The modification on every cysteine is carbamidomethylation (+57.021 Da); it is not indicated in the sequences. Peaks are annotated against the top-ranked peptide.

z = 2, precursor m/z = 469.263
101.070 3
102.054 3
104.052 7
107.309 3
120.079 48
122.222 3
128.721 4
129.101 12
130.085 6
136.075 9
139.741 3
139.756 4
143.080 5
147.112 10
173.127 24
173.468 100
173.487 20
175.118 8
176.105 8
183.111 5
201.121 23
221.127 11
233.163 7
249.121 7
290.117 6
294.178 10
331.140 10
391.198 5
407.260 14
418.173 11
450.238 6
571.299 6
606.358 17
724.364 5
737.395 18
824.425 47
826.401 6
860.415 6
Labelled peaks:
ion	m/z
Q immonium	101.070
M immonium	104.052
F immonium	120.079
y1-H2O	129.101
y1-NH3	130.085
y1	147.112
a2	173.127
b2-H2O	183.111
b2	201.121
internal SMA	290.117
y2	294.178
internal MAQ	331.140
y3	407.260
internal SMAQ	418.173
y5	606.358
y6	737.395
y7	824.425
Interpretation: ISMAQLFK (0.99)
Modifications: none | Calculated monoisotopic mass: 936.5103 Da | Explained intensity: 54% | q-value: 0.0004 | Measured neutral mass: 936.511 Da | Residues whose order the peaks leave open: A4-Q5

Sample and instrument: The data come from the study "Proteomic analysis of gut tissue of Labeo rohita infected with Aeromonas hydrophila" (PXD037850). Species sampled: Labeo rohita. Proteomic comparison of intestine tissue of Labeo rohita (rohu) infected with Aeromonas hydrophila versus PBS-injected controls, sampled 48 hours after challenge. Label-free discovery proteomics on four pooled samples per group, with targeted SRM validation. Sample conditions: material: intestine tissue; treatment: vehicle (PBS injection); time: 48 hours post infection. The proteins were cleaved with trypsin. Fragment spectra were generated by HCD and measured on Orbitrap Fusion.